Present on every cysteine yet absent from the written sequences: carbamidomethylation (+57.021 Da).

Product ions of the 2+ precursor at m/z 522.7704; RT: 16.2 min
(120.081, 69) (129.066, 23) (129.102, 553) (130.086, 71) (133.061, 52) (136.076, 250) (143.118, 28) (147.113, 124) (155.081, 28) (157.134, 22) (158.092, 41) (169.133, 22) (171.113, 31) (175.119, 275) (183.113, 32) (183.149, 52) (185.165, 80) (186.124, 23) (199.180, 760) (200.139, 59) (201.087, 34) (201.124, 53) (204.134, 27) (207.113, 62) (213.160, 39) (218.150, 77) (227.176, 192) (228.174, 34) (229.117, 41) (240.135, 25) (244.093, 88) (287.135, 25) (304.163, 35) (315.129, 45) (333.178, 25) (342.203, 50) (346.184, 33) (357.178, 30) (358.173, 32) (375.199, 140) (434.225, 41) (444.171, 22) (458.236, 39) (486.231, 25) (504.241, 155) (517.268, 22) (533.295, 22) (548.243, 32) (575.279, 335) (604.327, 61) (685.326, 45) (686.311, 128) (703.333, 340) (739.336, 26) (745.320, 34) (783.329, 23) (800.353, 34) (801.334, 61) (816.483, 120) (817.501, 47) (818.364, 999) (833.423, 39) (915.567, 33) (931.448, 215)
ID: LLDQAEAER, probability 0.99
Mods: none
Formula: C43H73N13O17
Monoisotopic mass: 1043.5247 Da
Mass error: +1.4 ppm
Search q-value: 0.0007
Neutral mass: 1043.526 Da
Peak labels: y1 = 175.119 | y2 = 304.163 | y3 = 375.199 | y4 = 504.241 | y5 = 575.279 | y6 = 703.333 | y7 = 818.364 | y8 = 931.448 | b2 = 227.176 | b3 = 342.203 | y1-NH3 = 158.092 | y2-NH3 = 287.135 | y3-NH3 = 358.173 | y4-H2O = 486.231 | y6-H2O = 685.326 | y6-NH3 = 686.311 | y7-H2O = 800.353 | y7-NH3 = 801.334 | a2 = 199.180 | int. AE = 201.087 | int. LD-CO = 201.124 | int. LD = 229.117 | int. DQ = 244.093 | int. DQA = 315.129 | int. LDQ = 357.178 | int. DQAE = 444.171
Further peaks fit a co-eluting peptide: KVIVAVTDAK (2+), giving y1 = 147.113 | y2 = 218.150 | y3 = 333.178 | y4 = 434.225 | y5 = 533.295 | y6 = 604.327 | y8 = 816.483

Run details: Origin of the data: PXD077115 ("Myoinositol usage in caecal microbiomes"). The sample is from Gallus gallus. Experimental condition: material: enrichment culture cell pellet from caecal digesta; treatment: 13C-labelled myo-inositol, 1 mM; dose: 1 mM; time: 8 hour incubation; medium: anaerobic minimal medium, 39 °C. Enzyme: trypsin. Peptides were fragmented with HCD and the spectra were recorded on Q Exactive HF.